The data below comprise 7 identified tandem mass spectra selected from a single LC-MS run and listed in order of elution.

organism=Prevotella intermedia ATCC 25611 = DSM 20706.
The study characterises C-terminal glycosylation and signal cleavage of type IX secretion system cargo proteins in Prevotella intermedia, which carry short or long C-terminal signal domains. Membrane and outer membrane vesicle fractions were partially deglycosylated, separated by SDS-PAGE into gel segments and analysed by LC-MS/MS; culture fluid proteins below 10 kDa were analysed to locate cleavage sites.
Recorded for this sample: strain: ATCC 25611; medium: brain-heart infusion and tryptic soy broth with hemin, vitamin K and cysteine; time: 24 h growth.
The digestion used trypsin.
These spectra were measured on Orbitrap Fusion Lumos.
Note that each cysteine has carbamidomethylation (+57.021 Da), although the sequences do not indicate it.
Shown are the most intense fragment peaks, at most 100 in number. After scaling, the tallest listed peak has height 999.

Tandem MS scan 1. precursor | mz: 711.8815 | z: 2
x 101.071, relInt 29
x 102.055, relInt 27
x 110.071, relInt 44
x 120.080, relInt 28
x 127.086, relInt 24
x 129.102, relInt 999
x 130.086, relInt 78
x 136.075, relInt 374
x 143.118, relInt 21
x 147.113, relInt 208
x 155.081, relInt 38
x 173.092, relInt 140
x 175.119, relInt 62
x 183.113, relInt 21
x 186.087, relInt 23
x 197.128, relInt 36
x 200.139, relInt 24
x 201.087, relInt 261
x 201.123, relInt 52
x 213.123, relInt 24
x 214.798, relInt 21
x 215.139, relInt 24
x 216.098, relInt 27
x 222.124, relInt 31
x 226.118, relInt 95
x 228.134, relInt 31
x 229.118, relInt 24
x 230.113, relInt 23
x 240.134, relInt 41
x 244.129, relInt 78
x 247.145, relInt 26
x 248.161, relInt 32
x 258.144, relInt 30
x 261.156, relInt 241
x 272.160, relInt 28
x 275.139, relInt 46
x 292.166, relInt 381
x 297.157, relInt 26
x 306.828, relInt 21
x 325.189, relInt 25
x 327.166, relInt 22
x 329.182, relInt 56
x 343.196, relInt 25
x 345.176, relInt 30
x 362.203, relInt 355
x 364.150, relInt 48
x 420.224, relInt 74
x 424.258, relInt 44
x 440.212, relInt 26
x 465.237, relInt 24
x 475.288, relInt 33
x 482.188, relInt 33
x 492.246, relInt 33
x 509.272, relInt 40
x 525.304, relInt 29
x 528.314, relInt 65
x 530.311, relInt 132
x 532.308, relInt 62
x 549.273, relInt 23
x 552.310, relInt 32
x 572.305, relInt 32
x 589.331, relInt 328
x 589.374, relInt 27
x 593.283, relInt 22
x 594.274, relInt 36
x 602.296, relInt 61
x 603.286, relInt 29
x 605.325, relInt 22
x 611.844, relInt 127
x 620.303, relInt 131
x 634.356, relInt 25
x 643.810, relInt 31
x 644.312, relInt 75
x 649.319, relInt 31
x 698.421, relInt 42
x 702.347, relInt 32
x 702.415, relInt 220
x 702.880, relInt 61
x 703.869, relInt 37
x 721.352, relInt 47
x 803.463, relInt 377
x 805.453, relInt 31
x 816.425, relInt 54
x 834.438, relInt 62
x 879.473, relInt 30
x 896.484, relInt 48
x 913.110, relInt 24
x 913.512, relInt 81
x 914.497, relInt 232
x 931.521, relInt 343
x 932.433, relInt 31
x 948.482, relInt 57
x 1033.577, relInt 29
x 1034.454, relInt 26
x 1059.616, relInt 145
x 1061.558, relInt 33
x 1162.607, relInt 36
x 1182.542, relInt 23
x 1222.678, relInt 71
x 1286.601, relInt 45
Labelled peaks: [(147.113, "y1 +K"), (261.156, "y2 +N"), (362.203, "y3 +T"), (475.288, "y4 +I"), (532.308, "y5 +G"), (589.331, "y6 +G"), (702.415, "y7 +I"), (803.463, "y8 +T"), (931.521, "y9 +Q"), (1059.616, "y10 +K"), (530.311, "y10(2+)"), (1222.678, "y11 +Y"), (611.844, "y11(2+)"), (201.087, "b2 +AE"), (364.150, "b3 +Y"), (492.246, "b4 +K"), (620.303, "b5 +Q"), (721.352, "b6 +T"), (834.438, "b7 +I"), (948.482, "b9 +GG"), (1061.558, "b10 +I"), (1162.607, "b11 +T"), (129.102, "y1-18"), (130.086, "y1-17"), (244.129, "y2-17"), (345.176, "y3-17"), (572.305, "y6-17"), (343.196, "y7-17(2+)"), (913.512, "y9-18"), (914.497, "y9-17"), (602.296, "b5-18"), (816.425, "b7-18"), (173.092, "a2"), (702.880, "parent-18(2+)"), (197.128, "internal TI-18"), (215.139, "internal TI"), (216.098, "internal TN"), (228.134, "internal IGG"), (230.113, "internal QT"), (272.160, "internal TIG"), (292.166, "internal YK"), (329.182, "internal ITN"), (420.224, "internal YKQ"), (101.071, "imm Q"), (102.055, "imm E"), (136.075, "imm Y")]
Ranking:
#1 AEYKQTIGGITNK	0.99
Modified residues: none | Monoisotopic mass: 1421.7514 Da | Matched intensity: 78% | Observed mass: 1421.748 Da

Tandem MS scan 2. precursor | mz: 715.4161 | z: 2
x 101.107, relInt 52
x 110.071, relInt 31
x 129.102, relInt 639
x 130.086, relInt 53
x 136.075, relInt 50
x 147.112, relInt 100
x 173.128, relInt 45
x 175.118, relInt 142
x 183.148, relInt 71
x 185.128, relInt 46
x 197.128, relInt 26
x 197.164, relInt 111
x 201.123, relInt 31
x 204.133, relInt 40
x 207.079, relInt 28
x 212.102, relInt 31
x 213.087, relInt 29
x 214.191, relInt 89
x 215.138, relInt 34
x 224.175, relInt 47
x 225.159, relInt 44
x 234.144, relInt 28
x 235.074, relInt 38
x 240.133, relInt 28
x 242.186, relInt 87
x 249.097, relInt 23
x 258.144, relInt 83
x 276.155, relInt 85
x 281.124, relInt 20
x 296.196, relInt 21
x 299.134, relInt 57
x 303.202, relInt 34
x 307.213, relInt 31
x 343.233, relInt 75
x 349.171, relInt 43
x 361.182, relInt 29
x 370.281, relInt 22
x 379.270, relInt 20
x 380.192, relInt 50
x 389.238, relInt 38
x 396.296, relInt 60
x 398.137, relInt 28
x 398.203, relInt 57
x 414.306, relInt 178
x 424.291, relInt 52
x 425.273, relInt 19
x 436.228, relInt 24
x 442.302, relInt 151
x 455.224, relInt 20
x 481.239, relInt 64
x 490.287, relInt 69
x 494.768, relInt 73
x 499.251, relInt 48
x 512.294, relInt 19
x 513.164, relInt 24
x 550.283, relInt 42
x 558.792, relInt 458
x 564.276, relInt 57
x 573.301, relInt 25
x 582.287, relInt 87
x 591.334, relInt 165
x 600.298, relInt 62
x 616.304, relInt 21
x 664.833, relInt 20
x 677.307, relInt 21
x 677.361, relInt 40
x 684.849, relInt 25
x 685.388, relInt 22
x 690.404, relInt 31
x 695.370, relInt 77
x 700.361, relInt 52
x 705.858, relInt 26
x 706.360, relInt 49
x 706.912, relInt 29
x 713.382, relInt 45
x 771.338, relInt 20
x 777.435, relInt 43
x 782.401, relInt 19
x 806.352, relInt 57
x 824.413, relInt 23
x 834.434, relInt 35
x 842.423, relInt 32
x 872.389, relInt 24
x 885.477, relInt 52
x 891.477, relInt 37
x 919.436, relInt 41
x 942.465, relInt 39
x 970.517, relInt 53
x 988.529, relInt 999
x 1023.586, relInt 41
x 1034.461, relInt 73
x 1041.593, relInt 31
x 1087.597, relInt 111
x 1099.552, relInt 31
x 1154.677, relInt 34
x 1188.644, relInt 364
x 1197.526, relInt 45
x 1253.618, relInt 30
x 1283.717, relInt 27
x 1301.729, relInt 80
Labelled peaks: [(147.112, "y1 +K"), (276.155, "y2 +E"), (389.238, "y3 +I"), (490.287, "y4 +T"), (591.334, "y5 +T"), (690.404, "y6 +V"), (777.435, "y7 +S"), (891.477, "y8 +N"), (988.529, "y9 +P"), (494.768, "y9(2+)"), (1087.597, "y10 +V"), (1188.644, "y11 +T"), (1301.729, "y12 +I"), (242.186, "b2 +KI"), (343.233, "b3 +T"), (442.302, "b4 +V"), (1041.593, "b10"), (1154.677, "b11 +I"), (1283.717, "b12 +E"), (129.102, "y1-18"), (130.086, "y1-17"), (258.144, "y2-18"), (970.517, "y9-18"), (224.175, "b2-18"), (225.159, "b2-17"), (424.291, "b4-18"), (425.273, "b4-17"), (1023.586, "b10-18"), (512.294, "b10-18(2+)"), (101.107, "a1"), (214.191, "a2"), (414.306, "a4"), (173.128, "internal TV-28"), (197.128, "internal VP"), (201.123, "internal TV"), (212.102, "internal PN"), (215.138, "internal IT"), (281.124, "internal PNS-18"), (299.134, "internal PNS"), (398.203, "internal VPNS"), (499.251, "internal PNSVT"), (600.298, "internal PNSVTT")]
Ranking:
#1 KITVPNSVTTIEK	0.99
Modified residues: none | Monoisotopic mass: 1428.8188 Da | Matched intensity: 61% | Observed mass: 1428.818 Da
Further peaks fit a co-eluting peptide: M[+15.9949]SYDIENDVDSK [z=2] - y2 234.144, b2 235.074, y3 349.171, b3 398.137, b4 513.164, y6 677.307, y7 806.352, y8 919.436, y9 1034.461, y10 1197.526

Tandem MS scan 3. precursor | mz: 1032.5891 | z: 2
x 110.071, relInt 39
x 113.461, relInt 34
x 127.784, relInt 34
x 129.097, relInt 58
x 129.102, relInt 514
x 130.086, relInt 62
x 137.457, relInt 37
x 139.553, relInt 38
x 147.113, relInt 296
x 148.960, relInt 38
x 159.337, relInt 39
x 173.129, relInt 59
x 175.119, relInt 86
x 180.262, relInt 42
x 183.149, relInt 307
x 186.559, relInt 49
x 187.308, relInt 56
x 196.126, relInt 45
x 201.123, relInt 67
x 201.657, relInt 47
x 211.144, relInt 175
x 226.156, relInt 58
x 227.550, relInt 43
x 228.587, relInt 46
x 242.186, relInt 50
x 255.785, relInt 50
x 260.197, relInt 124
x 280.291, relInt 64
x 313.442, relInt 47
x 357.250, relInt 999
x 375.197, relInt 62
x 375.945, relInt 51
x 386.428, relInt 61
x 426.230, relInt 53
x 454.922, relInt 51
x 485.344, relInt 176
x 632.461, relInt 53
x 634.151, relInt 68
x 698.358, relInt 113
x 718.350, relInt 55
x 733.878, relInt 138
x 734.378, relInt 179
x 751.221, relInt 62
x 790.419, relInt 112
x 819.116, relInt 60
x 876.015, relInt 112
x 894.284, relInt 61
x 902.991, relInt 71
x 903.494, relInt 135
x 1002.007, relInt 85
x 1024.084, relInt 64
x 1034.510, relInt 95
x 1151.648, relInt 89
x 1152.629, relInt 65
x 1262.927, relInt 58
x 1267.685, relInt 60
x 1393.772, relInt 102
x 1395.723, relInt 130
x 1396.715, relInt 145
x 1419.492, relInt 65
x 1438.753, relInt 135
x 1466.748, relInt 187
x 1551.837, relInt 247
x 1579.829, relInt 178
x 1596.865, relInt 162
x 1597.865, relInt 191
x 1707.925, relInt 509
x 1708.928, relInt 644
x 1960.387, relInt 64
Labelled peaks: [(147.113, "y1 +K"), (260.197, "y2 +L"), (357.250, "y3 +P"), (485.344, "y4 +K"), (698.358, "b12(2+)"), (1466.748, "b13 +A"), (733.878, "b13(2+)"), (1579.829, "b14 +I"), (790.419, "b14(2+)"), (1707.925, "b15 +K"), (902.991, "b16(2+) +P"), (129.102, "y1-18"), (130.086, "y1-17"), (242.186, "y2-18"), (1438.753, "a13"), (1551.837, "a14"), (1024.084, "parent-17(2+)"), (734.378, "b13(2+) isotope"), (903.494, "b16(2+) isotope"), (1708.928, "b15 isotope")]
Ranking:
#1 AKDIEPVRDELEAIKPLK	0.90
Modified residues: none | Monoisotopic mass: 2063.1627 Da | Matched intensity: 58% | Observed mass: 2063.164 Da

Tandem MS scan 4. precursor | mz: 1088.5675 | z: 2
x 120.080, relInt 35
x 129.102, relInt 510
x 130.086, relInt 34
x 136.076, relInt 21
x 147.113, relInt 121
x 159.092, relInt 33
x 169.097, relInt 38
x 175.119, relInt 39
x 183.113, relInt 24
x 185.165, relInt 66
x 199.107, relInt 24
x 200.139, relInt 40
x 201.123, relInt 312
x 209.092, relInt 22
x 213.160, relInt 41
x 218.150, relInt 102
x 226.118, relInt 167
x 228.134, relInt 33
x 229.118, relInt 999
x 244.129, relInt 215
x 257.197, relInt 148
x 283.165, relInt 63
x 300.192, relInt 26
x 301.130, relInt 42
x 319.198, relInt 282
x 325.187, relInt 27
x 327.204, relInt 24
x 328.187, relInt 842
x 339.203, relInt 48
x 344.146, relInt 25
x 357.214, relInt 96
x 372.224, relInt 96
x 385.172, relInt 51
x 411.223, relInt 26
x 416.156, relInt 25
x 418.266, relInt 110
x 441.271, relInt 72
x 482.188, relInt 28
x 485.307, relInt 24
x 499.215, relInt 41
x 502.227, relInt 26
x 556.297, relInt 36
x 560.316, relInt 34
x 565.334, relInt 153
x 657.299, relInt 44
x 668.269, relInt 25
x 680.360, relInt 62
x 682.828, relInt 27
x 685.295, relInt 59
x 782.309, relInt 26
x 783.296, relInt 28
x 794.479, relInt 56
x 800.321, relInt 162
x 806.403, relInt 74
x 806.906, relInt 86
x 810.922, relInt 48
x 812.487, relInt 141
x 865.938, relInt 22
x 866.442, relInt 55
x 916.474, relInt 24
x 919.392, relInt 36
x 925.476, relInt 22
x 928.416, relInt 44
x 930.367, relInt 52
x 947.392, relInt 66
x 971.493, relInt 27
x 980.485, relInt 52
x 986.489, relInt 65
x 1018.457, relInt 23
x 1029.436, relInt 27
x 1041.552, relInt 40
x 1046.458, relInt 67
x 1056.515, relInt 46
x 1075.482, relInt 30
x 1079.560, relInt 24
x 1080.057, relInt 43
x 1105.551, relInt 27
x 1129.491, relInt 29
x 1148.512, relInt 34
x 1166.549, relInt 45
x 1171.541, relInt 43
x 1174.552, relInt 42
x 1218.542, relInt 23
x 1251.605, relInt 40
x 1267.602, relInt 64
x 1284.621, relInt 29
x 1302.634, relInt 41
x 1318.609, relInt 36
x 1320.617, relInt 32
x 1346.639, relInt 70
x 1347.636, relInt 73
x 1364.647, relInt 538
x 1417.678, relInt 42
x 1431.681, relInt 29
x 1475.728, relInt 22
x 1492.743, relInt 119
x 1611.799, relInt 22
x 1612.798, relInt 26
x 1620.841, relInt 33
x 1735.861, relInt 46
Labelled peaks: [(147.113, "y1 +K"), (218.150, "y2 +A"), (319.198, "y3 +T"), (418.266, "y4 +V"), (565.334, "y5 +F"), (680.360, "y6 +D"), (866.442, "y7 +W"), (980.485, "y8 +N"), (1166.549, "y10 +GE"), (1267.602, "y11 +T"), (1364.647, "y12 +P"), (682.828, "y12(2+)"), (1492.743, "y13 +K"), (1620.841, "y14 +K"), (810.922, "y14(2+)"), (1735.861, "y15 +D"), (229.118, "b2 +DL"), (328.187, "b3 +V"), (441.271, "b4 +I"), (556.297, "b5 +D"), (812.487, "b7 +KK"), (1611.799, "b14"), (806.403, "b14(2+)"), (129.102, "y1-18"), (130.086, "y1-17"), (200.139, "y2-18"), (1346.639, "y12-18"), (1475.728, "y13-17"), (794.479, "b7-18"), (201.123, "a2"), (300.192, "a3"), (1079.560, "parent-18(2+)"), (1080.057, "parent-17(2+)"), (185.165, "internal LV-28"), (199.107, "internal PT"), (213.160, "internal LV"), (244.129, "internal DK"), (257.197, "internal KK"), (301.130, "internal NW"), (327.204, "internal KPT"), (357.214, "internal IDK"), (372.224, "internal DKK"), (385.172, "internal PTGE"), (416.156, "internal NWD"), (485.307, "internal IDKK"), (499.215, "internal PTGEN"), (685.295, "internal PTGENW"), (120.080, "imm F"), (159.092, "imm W"), (806.906, "b14(2+) isotope"), (1347.636, "y12-18 isotope"), (1612.798, "b14 isotope")]
Ranking:
#1 DLVIDKKPTGENWDFVTAK	0.99
Modified residues: none | Monoisotopic mass: 2175.1212 Da | Matched intensity: 77% | Observed mass: 2175.120 Da

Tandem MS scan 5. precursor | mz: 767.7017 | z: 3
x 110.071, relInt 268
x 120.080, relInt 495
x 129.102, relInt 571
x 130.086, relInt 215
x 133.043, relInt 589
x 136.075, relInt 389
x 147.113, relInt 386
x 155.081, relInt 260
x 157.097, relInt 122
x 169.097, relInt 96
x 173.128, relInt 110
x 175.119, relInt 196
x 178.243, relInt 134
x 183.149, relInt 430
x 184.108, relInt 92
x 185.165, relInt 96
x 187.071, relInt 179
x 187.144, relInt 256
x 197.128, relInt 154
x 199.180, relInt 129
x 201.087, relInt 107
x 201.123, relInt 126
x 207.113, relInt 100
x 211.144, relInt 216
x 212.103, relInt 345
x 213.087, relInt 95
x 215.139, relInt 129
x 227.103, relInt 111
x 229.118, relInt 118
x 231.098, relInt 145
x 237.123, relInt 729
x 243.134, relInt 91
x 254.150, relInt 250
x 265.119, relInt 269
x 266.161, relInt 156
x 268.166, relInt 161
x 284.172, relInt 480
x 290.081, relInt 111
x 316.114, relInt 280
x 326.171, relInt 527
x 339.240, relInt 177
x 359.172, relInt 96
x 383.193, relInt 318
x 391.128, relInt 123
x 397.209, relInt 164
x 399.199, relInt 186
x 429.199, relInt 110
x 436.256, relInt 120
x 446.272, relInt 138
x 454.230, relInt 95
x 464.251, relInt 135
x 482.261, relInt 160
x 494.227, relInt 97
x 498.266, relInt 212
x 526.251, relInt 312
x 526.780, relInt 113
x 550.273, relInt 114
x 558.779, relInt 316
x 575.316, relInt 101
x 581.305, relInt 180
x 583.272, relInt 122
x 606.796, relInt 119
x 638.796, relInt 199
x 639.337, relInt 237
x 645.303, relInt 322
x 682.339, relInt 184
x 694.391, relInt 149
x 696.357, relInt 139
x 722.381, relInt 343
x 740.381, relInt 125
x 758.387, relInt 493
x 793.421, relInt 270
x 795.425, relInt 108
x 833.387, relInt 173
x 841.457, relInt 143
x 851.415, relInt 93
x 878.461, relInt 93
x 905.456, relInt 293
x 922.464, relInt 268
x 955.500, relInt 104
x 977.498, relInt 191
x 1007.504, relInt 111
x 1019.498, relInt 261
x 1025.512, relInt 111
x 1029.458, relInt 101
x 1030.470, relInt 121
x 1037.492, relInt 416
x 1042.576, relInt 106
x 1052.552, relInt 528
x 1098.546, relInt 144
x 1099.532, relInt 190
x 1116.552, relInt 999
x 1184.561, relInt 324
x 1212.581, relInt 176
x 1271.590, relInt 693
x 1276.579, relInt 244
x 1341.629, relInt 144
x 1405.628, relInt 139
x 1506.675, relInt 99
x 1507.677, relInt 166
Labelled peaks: [(147.113, "y1 +K"), (284.172, "y2 +H"), (399.199, "y3 +D"), (498.266, "y4 +V"), (645.303, "y5 +M[+15.9949]"), (758.387, "y6 +L"), (905.456, "y7 +F"), (1019.498, "y8 +N"), (1116.552, "y9 +P"), (558.779, "y9(2+)"), (1276.579, "y10 +C"), (638.796, "y10(2+)"), (1405.628, "y11 +E"), (1506.675, "y12 +T"), (157.097, "b2 +VG"), (254.150, "b3 +P"), (482.261, "b5 +LD"), (682.339, "b7 +AE"), (795.425, "b8 +L"), (1025.512, "b10 +TE"), (130.086, "y1-17"), (266.161, "y2-18"), (581.305, "y5-64"), (694.391, "y6-64"), (740.381, "y6-18"), (841.457, "y7-64"), (955.500, "y8-64"), (1052.552, "y9-64"), (1098.546, "y9-18"), (1099.532, "y9-17"), (526.780, "y9-64(2+)"), (1212.581, "y10-64"), (606.796, "y10-64(2+)"), (1341.629, "y11-64"), (464.251, "b5-18"), (878.461, "b9-18"), (1007.504, "b10-18"), (129.102, "a2"), (268.166, "internal GPL"), (316.114, "internal DAE"), (326.171, "internal PLD"), (359.172, "internal PNF"), (383.193, "internal GPLD"), (391.128, "internal TEC"), (397.209, "internal PLDA"), (429.199, "internal LDAE"), (526.251, "internal PLDAE"), (639.337, "internal PLDAEL"), (110.071, "imm H"), (120.080, "imm F"), (133.043, "imm C(cam)"), (1507.677, "y12 isotope")]
Ranking:
#1 VGPLDAELTECPNFLM[+15.9949]VDHK	0.99
Modified residues: oxidation on M16 | Monoisotopic mass: 2300.0817 Da | Matched intensity: 58% | Observed mass: 2300.083 Da
Further peaks fit a co-eluting peptide: TYSFDEAFEASLR [z=2] - y1 175.119, b2 265.119, y4 446.272, y5 575.316, y6 722.381, y7 793.421, y8 922.464, y9 1037.492, y10 1184.561, y11 1271.590

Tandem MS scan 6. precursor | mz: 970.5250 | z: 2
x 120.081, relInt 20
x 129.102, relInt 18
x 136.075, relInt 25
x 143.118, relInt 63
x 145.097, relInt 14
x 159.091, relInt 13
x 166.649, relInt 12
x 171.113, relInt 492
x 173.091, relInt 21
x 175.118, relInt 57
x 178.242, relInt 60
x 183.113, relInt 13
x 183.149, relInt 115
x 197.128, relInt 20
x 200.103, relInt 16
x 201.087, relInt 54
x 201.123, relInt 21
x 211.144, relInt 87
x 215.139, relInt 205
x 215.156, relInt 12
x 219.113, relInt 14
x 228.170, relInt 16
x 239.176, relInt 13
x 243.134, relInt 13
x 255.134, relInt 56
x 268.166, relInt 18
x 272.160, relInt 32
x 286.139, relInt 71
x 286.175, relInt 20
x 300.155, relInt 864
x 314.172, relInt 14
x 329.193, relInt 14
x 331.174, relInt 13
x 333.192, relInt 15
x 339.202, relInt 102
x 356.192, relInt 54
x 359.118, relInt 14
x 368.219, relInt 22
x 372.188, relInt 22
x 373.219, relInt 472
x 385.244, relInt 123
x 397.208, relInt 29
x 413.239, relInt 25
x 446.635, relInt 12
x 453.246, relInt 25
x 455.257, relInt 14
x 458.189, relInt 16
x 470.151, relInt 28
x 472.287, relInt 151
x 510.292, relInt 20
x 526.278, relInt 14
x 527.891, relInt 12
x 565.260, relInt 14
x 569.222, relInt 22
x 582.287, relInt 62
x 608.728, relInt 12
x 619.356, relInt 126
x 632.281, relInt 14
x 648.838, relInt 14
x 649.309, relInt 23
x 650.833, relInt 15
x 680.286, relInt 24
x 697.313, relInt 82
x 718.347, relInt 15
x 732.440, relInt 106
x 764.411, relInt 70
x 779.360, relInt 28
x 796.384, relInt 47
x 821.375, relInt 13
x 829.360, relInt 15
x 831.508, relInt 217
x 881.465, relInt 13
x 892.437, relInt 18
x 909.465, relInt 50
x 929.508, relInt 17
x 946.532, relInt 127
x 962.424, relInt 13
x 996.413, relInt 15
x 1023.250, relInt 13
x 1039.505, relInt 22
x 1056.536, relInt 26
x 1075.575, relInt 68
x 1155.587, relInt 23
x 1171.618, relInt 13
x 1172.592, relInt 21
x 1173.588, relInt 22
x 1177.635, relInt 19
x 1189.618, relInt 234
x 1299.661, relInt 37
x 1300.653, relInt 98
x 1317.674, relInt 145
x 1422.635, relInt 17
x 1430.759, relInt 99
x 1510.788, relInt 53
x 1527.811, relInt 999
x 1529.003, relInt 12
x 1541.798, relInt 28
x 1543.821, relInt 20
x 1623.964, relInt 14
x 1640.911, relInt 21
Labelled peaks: [(175.118, "y1 +R"), (373.219, "y3 +PT"), (472.287, "y4 +V"), (619.356, "y5 +F"), (732.440, "y6 +L"), (831.508, "y7 +V"), (946.532, "y8 +D"), (1075.575, "y9 +E"), (1189.618, "y10 +N"), (1317.674, "y11 +Q"), (1430.759, "y12 +L"), (1527.811, "y13 +P"), (764.411, "y13(2+)"), (1640.911, "y14 +I"), (300.155, "b3 +IAD"), (413.239, "b4 +I"), (510.292, "b5 +P"), (356.192, "y3-17"), (455.257, "y4-17"), (929.508, "y8-17"), (1171.618, "y10-18"), (1172.592, "y10-17"), (1299.661, "y11-18"), (1300.653, "y11-17"), (650.833, "y11-17(2+)"), (1510.788, "y13-17"), (272.160, "a3"), (385.244, "a4"), (183.149, "internal IP-28"), (197.128, "internal VP"), (211.144, "internal IP"), (339.202, "internal PLQ"), (359.118, "internal NED"), (397.208, "internal ADIP"), (453.246, "internal PLQN"), (458.189, "internal NEDV"), (582.287, "internal PLQNE"), (697.313, "internal PLQNED"), (120.081, "imm F"), (1173.588, "y10-17 isotope")]
Ranking:
#1 IADIPLQNEDVLFVPTR	0.99
Modified residues: none | Monoisotopic mass: 1939.0415 Da | Matched intensity: 71% | Observed mass: 1939.035 Da

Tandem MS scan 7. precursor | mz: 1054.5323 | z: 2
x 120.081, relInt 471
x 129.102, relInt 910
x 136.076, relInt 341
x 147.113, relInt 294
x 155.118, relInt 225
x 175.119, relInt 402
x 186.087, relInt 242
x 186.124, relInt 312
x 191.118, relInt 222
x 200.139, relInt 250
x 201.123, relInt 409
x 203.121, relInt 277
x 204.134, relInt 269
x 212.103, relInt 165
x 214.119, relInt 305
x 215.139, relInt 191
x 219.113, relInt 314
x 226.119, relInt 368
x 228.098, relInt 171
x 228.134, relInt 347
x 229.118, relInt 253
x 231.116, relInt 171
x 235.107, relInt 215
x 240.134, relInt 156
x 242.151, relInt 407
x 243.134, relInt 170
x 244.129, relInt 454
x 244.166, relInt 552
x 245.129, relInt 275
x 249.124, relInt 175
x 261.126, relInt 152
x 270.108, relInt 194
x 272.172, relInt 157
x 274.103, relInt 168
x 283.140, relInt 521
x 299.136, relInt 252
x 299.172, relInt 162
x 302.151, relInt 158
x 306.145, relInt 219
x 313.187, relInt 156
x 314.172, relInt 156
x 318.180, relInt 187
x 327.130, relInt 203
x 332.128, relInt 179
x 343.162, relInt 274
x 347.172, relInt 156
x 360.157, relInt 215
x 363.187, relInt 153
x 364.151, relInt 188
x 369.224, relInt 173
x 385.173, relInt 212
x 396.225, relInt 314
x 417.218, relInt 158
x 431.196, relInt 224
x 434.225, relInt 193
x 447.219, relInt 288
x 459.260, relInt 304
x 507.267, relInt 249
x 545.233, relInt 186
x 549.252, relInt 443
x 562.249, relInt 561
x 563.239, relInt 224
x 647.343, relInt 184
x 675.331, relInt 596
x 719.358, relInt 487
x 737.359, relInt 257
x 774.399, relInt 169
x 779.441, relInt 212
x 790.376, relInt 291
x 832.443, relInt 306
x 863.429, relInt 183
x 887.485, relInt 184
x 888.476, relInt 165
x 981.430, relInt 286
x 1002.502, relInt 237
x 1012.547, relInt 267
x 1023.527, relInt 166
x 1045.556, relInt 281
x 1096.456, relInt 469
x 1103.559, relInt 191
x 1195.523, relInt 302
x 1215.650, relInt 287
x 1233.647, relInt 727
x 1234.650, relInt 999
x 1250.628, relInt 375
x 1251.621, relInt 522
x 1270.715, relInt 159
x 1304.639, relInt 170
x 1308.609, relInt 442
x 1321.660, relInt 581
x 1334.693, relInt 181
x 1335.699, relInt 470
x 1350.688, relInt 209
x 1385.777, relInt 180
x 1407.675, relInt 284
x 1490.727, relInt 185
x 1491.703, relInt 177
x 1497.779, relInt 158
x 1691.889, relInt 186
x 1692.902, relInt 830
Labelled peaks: [(147.113, "y1 +K"), (363.187, "y3 +SE"), (434.225, "y4 +A"), (549.252, "y5 +D"), (719.358, "y7 +GI"), (832.443, "y8 +I"), (1045.556, "y10 +NV"), (1215.650, "y12 +GL"), (1385.777, "y14 +GL"), (231.116, "b2 +VM"), (360.157, "b3 +E"), (431.196, "b4 +A"), (129.102, "y1-18"), (1497.779, "y15-17"), (203.121, "a2"), (136.076, "imm Y")]
Ranking:
#1 VMEAYEGLGLNVIGIDASEK	0.90
Modified residues: none | Monoisotopic mass: 2107.0507 Da | Matched intensity: 17% | Observed mass: 2107.050 Da